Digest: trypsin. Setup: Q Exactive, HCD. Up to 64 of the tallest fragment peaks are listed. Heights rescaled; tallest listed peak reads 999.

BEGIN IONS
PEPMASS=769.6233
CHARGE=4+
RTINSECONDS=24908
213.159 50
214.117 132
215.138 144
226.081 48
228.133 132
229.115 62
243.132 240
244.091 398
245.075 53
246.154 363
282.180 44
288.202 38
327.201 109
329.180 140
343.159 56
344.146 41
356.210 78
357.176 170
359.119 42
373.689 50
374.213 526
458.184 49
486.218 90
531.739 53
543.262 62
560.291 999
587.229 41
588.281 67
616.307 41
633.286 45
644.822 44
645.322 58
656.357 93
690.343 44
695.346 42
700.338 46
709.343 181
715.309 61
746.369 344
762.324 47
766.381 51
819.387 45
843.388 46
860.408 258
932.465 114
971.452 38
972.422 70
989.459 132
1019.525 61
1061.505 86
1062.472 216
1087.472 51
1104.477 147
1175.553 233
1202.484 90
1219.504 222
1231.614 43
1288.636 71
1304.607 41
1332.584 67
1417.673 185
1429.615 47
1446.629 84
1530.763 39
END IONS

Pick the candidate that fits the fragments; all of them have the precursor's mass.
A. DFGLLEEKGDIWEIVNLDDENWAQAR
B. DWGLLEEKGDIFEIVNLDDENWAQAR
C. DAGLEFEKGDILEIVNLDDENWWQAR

It's C: DAGLEFEKGDILEIVNLDDENWWQAR.

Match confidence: very strong
Annotated peaks:
246.154: y_2
374.213: y_3
560.291: y_4
746.369: y_5
373.689: y_5^2
860.408: y_6
989.459: y_7
1104.477: y_8
1219.504: y_9
1332.584: y_10
1446.629: y_11
244.091: b_3
357.176: b_4
486.218: b_5
633.286: b_6
762.324: b_7
1062.472: b_10
531.739: b_10^2
1175.553: b_11
588.281: b_11^2
1288.636: b_12
644.822: b_12^2
1417.673: b_13
709.343: b_13^2
1530.763: b_14
543.262: y_4-NH3
843.388: y_6-NH3
971.452: y_7-H2O
972.422: y_7-NH3
1202.484: y_9-NH3
1429.615: y_11-NH3
715.309: y_11-NH3^2
226.081: b_3-H2O
700.338: b_13-H2O^2
329.180: a_4
213.159: int IV
214.117: int VN
215.138: int LE-CO
228.133: int NL
229.115: int DI
243.132: int LE
245.075: int DE
327.201: int IVN
343.159: int NLD
344.146: int LDD
359.119: int DEN
458.184: int NLDD
645.322: b_12^2 isotope